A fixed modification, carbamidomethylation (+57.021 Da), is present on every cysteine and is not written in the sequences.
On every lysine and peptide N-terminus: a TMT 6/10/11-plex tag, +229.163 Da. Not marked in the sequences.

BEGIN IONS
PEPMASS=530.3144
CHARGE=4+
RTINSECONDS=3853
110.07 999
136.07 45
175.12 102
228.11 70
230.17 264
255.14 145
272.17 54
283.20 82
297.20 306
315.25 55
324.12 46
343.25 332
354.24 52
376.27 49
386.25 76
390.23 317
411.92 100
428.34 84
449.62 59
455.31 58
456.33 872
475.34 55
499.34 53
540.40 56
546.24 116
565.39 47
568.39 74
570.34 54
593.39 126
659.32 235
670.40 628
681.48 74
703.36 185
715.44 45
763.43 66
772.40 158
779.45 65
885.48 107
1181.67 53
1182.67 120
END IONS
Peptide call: LIHADPKLLLCNPR (confidence 99%)
PTMs: only the fixed ones | Elemental formula: C90[13C]8H166N24[15N]2O23S | Bond coverage: 10 of 13 | Source protein: Neurofibromin (Nf1, Q04690) | Residues: 499-512 | Neutral mass: 2117.228 Da
Fragment annotation:
| m/z | ion |
|---|---|
| 110.07 | imm H |
| 175.12 | y1 |
| 230.17 | whole tag |
| 255.14 | y2-17 |
| 272.17 | y2 |
| 297.20 | b3(2+) |
| 315.25 | a1 |
| 324.12 | int(HAD) |
| 343.25 | b1 |
| 390.23 | b5(2+) |
| 411.92 | b7(3+) |
| 428.34 | a2 |
| 449.62 | b8(3+) |
| 455.31 | int(PK) |
| 456.33 | b2 |
| 546.24 | y4 |
| 565.39 | a3 |
| 568.39 | int(PKL) |
| 570.34 | int(DPK) |
| 593.39 | b3 |
| 659.32 | y5 |
| 670.40 | y9(2+) |
| 681.48 | int(PKLL) |
| 763.43 | y11(2+) |
| 772.40 | y6 |
| 779.45 | b5 |
| 885.48 | y7 |

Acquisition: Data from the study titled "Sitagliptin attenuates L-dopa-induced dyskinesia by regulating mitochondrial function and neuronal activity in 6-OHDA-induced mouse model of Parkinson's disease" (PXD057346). The specimen is from Mus musculus. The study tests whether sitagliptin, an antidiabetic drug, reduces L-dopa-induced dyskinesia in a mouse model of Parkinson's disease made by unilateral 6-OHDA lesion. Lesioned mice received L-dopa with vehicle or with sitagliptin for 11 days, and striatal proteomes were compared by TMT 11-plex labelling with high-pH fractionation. The peptides result from digestion with trypsin. Spectra were recorded on Orbitrap Exploris 240 using HCD fragmentation.